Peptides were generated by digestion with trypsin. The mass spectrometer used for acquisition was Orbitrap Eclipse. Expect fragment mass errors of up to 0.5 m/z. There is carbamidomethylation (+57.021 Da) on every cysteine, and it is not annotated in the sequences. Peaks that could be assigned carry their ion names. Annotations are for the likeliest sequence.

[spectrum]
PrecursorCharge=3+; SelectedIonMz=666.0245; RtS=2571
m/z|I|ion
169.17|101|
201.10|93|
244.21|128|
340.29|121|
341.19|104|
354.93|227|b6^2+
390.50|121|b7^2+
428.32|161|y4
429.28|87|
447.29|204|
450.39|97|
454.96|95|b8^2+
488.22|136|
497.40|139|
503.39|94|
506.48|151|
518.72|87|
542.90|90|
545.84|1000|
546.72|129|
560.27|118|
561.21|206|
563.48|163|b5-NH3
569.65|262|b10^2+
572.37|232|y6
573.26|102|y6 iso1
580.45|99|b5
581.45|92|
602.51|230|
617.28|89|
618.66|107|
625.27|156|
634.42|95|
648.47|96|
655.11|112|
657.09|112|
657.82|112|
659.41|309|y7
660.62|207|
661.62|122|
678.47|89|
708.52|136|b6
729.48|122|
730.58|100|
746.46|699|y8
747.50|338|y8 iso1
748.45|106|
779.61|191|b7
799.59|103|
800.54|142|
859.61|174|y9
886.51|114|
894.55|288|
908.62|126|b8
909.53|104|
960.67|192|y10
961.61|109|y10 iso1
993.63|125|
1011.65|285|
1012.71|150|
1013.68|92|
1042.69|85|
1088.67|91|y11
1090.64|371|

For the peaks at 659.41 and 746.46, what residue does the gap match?
gap=87.05; residue=serine (S); residue mass=87.03

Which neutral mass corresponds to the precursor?
1995.052 Da, which is the difference m/z − 1.00728 multiplied by 3.

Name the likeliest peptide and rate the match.
#1 VRVPQQAEQTLSSGSPVGR | high

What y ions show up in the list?
y4, y6, y7, y8, y9, y10 and y11.

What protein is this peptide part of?
Transmembrane protein (TGME49_313440, A0A125YI56), residues 231 to 249.

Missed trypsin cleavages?
The chain stayed uncut after R2, which makes 1.